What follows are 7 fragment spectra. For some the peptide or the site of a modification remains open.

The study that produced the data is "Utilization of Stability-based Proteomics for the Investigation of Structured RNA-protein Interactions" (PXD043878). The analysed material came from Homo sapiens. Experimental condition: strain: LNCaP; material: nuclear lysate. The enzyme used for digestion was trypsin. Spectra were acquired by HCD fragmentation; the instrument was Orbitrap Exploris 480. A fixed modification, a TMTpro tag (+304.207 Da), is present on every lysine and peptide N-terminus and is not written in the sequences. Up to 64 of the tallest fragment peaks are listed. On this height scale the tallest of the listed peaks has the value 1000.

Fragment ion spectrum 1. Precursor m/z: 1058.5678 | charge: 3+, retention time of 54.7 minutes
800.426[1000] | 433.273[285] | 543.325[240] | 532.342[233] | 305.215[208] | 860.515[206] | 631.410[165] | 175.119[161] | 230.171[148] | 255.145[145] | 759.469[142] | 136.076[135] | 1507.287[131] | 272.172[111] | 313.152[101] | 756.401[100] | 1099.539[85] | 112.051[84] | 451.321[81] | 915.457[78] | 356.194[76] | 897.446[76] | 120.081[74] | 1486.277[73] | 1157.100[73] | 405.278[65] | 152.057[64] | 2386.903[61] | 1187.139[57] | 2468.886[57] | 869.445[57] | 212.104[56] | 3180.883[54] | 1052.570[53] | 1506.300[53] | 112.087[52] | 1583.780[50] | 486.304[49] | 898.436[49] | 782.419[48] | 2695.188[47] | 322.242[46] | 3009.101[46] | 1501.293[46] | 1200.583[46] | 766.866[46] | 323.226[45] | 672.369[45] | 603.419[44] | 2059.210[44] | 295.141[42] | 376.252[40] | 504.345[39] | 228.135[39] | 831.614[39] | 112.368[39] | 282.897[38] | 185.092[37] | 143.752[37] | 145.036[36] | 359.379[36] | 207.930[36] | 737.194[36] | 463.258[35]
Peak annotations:
y1 +R: 175.119
y2 +P: 272.172
y4 +LT: 486.304
y5 +G: 543.325
y6 +E: 672.369
y8 +GA: 800.426
y9 +N[Deamidated]: 915.457
y11 +PS: 1099.539
y12 +T: 1200.583
y22^2: 1157.100
b1 +Q: 433.273
b2 +V: 532.342
b3 +V: 631.410
b4 +Q: 759.469
b5 +T: 860.515
b19^2: 1187.139
y2-NH3: 255.145
y3-NH3: 356.194
y8-H2O: 782.419
y9-H2O: 897.446
y9-NH3: 898.436
y15-NH3: 1583.780
a1: 405.278
a2: 504.345
a3: 603.419
p-NH3^3: 1052.570
internal PS: 185.092
internal PN: 212.104
internal VQ: 228.135
internal TPN-H2O: 295.141
internal TPN: 313.152
imm(R-NH3): 112.087
imm(F): 120.081
whole tag: 305.215
Suggested sequence: QVVQTPNTVLSTPFRTPSN[Deamidated]GAEGLTPR as its M+1 isotope
Match confidence: highly likely, 90%
PTMs: deamidation on N19 | Calculated monoisotopic mass: 3171.6849 Da | Precursor neutral mass: 3172.682 Da (M+1 peak)

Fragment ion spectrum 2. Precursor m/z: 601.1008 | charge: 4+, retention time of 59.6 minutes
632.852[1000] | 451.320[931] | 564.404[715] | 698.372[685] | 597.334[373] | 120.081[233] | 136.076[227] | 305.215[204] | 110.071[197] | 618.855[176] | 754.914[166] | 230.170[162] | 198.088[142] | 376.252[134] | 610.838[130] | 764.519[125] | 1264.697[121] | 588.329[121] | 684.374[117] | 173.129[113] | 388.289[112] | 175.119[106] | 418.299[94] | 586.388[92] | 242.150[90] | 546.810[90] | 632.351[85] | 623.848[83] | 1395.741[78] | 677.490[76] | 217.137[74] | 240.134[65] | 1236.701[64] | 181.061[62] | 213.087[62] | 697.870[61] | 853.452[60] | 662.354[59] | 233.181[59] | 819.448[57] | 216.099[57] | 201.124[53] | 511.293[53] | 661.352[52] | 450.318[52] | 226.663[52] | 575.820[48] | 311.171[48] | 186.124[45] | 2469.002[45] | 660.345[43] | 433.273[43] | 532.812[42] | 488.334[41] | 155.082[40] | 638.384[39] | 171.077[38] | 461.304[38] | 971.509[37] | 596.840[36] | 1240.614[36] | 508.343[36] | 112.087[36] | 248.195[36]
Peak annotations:
y1 +K: 451.320
y2 +L: 564.404
y3 +L: 677.490
y4 +S: 764.519
b1 +Q: 433.273
b6^2: 511.293
b7^2 +A: 546.810
b8^2 +T: 597.334
b9 +A: 1264.697
b9^2: 632.852
b10 +M: 1395.741
b10^2: 698.372
b11^2 +L: 754.914
b8-H2O^2: 588.329
b9-H2O^2: 623.848
b13-H2O^2: 853.452
a9: 1236.701
internal SL-CO: 173.129
internal QS-H2O: 198.088
internal SL: 201.124
internal QS: 216.099
internal LQ: 242.150
imm(R-NH3): 112.087
imm(Y): 136.076
whole tag: 305.215
Suggested sequence: QARPTYATAMLQSLLK as its M+1 isotope
Match confidence: highly likely, 85%
Could also be: QARPTYATAMLQ[Deamidated]SLLK (less likely, 15%)
The 1 Da shift has two readings: isotope or deamidation.
PTMs: only the fixed ones | Calculated monoisotopic mass: 2399.3856 Da | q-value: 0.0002 | Precursor neutral mass: 2400.374 Da (M+1 peak)

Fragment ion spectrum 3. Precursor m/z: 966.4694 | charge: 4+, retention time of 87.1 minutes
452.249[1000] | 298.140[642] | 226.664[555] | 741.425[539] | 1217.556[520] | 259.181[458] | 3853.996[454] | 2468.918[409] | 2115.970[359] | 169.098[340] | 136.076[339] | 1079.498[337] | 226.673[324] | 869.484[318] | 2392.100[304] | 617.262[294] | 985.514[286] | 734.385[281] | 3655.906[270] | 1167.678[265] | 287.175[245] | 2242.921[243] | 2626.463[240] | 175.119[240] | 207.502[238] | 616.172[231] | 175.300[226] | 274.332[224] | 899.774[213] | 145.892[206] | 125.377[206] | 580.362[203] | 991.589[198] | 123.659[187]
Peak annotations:
y1 +R: 175.119
y6: 741.425
y7 +Q: 869.484
b1 +M[Oxidation]: 452.249
b4 +PGQ: 734.385
b7 +TED: 1079.498
internal PAE: 298.140
imm(Y): 136.076
Suggested sequence: M[Oxidation]PGQTEDPAELMLENYDTMYLLDQPVLEQR as its M+3 isotope
Match confidence: about even, 55%
Precursor neutral mass: 3861.848 Da (M+3 peak)

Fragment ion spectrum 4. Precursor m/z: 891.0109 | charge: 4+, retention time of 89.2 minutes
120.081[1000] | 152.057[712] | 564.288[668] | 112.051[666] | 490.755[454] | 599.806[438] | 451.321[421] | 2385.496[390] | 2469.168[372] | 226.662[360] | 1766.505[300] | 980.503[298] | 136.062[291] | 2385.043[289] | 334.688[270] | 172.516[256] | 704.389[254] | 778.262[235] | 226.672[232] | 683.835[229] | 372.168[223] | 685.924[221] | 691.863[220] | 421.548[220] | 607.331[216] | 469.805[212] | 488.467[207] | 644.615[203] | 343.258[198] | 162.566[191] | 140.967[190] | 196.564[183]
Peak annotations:
y1 +K: 451.321
b5: 704.389
b7 +FE: 980.503
imm(F): 120.081
Suggested sequence: GPGTSFEFALAIVEALN[Deamidated]GKEVAAQVK as its M+1 isotope
Match confidence: about even, 45%
Could also be: GPGTSFEFALAIVEALNGKEVAAQVK as its M+2 isotope (less likely, 15%)
The 1 Da shift has two readings: isotope or deamidation.
Precursor neutral mass: 3560.014 Da (M+1 peak)

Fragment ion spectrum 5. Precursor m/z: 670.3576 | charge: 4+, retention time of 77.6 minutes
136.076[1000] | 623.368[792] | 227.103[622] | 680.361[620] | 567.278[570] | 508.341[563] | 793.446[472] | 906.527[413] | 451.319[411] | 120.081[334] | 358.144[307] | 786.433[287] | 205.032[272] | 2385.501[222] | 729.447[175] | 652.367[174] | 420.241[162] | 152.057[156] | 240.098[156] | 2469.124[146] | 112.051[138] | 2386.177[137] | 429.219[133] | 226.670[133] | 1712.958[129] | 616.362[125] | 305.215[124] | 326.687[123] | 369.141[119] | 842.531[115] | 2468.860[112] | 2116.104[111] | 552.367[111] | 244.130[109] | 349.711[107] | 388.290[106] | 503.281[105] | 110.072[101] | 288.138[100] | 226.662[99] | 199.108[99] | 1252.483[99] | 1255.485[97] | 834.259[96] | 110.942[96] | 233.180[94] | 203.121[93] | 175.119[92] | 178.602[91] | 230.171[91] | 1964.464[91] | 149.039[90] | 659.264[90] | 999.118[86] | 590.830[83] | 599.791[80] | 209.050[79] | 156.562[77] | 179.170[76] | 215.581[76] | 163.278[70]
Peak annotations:
y1 +K: 451.319
y2 +G: 508.341
y3 +N[Deamidated]: 623.368
y4 +Y: 786.433
b1 +D: 420.241
b2 +M[Oxidation]: 567.278
b3 +I: 680.361
b4 +I: 793.446
b5 +L: 906.527
b2-CH4SO: 503.281
b3-CH4SO: 616.362
b4-CH4SO: 729.447
b5-CH4SO: 842.531
a3: 652.367
internal PE-CO: 199.108
internal PE: 227.103
internal VGS: 244.130
internal MVG: 288.138
internal PEM: 358.144
imm(Y): 136.076
whole tag: 305.215
Suggested sequence: DM[Oxidation]IILPEMVGSMVGVYN[Deamidated]GK
Match confidence: highly likely, 90%
PTMs: oxidation on M2 and deamidation on N17 | Calculated monoisotopic mass: 2677.4026 Da | Precursor neutral mass: 2677.401 Da

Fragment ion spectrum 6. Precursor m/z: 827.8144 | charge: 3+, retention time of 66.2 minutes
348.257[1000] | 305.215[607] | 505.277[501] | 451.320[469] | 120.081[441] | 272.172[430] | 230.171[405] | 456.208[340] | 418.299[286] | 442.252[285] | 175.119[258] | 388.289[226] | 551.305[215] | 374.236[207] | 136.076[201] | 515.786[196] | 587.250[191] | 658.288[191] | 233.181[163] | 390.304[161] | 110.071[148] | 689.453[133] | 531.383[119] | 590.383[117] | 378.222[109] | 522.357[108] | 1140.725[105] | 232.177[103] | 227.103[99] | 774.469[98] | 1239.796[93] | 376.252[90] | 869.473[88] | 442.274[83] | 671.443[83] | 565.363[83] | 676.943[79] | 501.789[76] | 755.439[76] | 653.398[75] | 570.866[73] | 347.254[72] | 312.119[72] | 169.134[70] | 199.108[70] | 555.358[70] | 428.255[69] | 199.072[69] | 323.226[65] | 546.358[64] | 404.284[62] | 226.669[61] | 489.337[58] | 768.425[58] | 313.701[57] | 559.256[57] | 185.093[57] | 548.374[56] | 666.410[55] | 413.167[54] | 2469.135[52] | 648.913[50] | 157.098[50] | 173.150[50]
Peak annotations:
y1 +K: 451.320
y5: 1140.725
y5^2: 570.866
y6 +V: 1239.796
y7^2 +L: 676.943
b1 +C[Trioxidation]: 456.208
b2 +M: 587.250
b3 +A: 658.288
a2: 559.256
whole tag: 305.215
Suggested sequence: C[Trioxidation]MALSTAVLVGEAKK
Match confidence: highly likely, 90%
PTMs: trioxidation on C1 | Calculated monoisotopic mass: 2480.4164 Da | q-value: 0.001 | Precursor neutral mass: 2480.421 Da

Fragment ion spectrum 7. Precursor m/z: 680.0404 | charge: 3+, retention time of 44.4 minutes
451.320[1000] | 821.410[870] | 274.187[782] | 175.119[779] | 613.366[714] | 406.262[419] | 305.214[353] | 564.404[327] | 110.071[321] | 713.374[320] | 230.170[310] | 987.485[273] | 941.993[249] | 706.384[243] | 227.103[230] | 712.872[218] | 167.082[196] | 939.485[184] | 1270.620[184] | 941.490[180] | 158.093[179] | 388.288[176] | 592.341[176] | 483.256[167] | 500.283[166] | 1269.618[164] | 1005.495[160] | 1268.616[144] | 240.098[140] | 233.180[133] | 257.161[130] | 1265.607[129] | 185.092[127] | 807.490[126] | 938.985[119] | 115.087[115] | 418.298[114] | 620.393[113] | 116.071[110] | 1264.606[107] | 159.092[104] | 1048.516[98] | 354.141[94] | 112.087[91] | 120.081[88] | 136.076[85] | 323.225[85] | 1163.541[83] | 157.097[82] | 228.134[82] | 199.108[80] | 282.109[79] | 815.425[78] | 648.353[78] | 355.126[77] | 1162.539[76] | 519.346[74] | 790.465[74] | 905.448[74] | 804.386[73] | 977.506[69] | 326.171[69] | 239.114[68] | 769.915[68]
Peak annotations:
y1 +R: 175.119
y2 +V: 274.187
y4 +PE: 500.283
y5 +L: 613.366
y7 +SD: 815.425
y10 +DTM: 1162.539
b1 +T: 406.262
b2 +I: 519.346
b3 +T: 620.393
b10^2: 712.872
y1-NH3: 158.093
y2-NH3: 257.161
y4-NH3: 483.256
internal DLP: 326.171
imm(R-NH3): 112.087
whole tag: 305.214
b10^2 isotope: 713.374
y10 isotope: 1163.541
Suggested sequence: TITVRDTMSDLPEVR as its M+1 isotope
Match confidence: almost certain, 99%
PTMs: only the fixed ones | Calculated monoisotopic mass: 2036.0897 Da | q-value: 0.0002 | Precursor neutral mass: 2037.099 Da (M+1 peak)